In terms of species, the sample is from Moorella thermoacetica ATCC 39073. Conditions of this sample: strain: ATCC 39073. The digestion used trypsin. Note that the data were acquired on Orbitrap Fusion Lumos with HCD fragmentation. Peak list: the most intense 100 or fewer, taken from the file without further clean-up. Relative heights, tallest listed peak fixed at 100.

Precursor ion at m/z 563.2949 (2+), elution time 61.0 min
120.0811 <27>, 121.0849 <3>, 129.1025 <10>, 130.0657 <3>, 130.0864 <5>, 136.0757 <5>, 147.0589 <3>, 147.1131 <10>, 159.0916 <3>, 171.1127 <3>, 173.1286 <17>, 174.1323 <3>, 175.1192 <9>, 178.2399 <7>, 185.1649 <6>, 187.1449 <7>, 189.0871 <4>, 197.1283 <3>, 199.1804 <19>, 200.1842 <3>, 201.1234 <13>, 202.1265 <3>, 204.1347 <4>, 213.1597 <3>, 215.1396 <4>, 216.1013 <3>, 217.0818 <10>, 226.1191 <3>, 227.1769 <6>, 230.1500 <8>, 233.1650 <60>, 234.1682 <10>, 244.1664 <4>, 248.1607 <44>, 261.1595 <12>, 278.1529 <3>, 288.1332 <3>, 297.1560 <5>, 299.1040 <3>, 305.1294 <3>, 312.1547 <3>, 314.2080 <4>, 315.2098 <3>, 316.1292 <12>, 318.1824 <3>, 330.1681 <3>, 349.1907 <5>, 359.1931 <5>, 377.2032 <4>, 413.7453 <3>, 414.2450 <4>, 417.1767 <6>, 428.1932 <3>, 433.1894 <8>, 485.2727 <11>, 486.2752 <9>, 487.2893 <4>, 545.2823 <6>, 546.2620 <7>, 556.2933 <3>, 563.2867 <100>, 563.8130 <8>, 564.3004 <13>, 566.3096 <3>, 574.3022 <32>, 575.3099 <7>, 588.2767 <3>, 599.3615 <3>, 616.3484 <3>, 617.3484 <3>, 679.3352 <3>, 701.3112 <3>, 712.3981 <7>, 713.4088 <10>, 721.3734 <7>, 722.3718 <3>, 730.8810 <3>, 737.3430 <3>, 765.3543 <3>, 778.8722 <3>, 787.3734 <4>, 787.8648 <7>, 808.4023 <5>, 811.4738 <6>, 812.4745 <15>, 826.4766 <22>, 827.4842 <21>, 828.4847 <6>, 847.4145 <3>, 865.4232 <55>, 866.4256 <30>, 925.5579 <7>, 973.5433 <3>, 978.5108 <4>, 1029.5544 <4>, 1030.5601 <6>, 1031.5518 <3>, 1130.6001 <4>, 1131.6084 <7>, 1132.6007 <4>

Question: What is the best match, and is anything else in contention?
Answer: FIGSFPGAAMK, 99%

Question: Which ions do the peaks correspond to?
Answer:
immonium F: 120.0811
immonium F isotope: 121.0849
y1-H2O: 129.1025
y1-NH3: 130.0864
y1: 147.1131
PGA internal: 226.1191
a2: 233.1650
a2 isotope: 234.1682
b2: 261.1595
y2: 278.1529
PGAA internal: 297.1560
b3: 318.1824
y3: 349.1907
PGAAM internal: 428.1932
y6: 574.3022
y6 isotope: 575.3099
y7: 721.3734
y7 isotope: 722.3718
y8: 808.4023
y9-H2O: 847.4145
y9: 865.4232
y9 isotope: 866.4256
y10: 978.5108

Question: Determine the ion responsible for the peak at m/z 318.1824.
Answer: The annotation at m/z 318.1824 is b3, which stands for the first 3 residues (FIG), charge 1+.

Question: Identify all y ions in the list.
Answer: y1, y2, y3, y6, y7, y8, y9 and y10.

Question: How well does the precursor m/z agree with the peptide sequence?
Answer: The theoretical m/z is 563.2917, which gives an error of +5.7 ppm.

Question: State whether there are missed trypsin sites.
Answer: It has none.